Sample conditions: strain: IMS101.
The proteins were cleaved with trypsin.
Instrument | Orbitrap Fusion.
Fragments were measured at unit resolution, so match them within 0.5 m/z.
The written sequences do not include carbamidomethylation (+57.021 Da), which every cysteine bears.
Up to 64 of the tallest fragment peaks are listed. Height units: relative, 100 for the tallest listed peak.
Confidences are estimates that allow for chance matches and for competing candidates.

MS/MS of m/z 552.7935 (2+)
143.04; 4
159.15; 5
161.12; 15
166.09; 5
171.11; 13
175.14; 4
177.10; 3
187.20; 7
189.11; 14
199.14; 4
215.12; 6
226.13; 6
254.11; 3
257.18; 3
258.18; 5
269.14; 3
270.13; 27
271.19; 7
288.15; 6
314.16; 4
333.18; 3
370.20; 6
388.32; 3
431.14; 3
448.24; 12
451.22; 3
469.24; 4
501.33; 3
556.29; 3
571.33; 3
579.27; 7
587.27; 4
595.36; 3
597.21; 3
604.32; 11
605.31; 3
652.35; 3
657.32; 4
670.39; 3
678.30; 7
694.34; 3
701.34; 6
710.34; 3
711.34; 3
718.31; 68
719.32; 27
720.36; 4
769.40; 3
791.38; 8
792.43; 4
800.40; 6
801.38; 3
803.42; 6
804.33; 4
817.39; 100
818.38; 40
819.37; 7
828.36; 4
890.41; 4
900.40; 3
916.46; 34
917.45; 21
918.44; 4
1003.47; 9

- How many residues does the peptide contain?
  10 residues.

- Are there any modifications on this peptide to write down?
  No modification to report.

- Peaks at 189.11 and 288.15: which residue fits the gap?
  With a residue mass of 99.07, valine (V) matches the gap of 99.04.

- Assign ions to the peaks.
  161.12 -> a2; 166.09 -> y1; 171.11 -> b2-H2O; 189.11 -> b2; 270.13 -> b3-H2O; 288.15 -> b3; 333.18 -> y3-H2O; 431.14 -> y4-NH3; 448.24 -> y4; 501.33 -> b5; 587.27 -> y5-NH3; 604.32 -> y5; 605.31 -> y5 M+1; 657.32 -> b6; 701.34 -> y6-NH3; 718.31 -> y6; 719.32 -> y6 M+1; 800.40 -> y7-NH3; 801.38 -> y7-NH3 M+1; 817.39 -> y7; 818.38 -> y7 M+1; 916.46 -> y8; 917.45 -> y8 M+1; 1003.47 -> y9

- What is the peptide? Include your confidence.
  TSVVNRPQGF - almost certain, 99%

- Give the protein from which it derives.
  Chromophore lyase CpcS/CpeS 1 (cpcS1, Q10ZK3), residues 151 to 160.

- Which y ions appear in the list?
  y1, y4, y5, y6, y7, y8 and y9.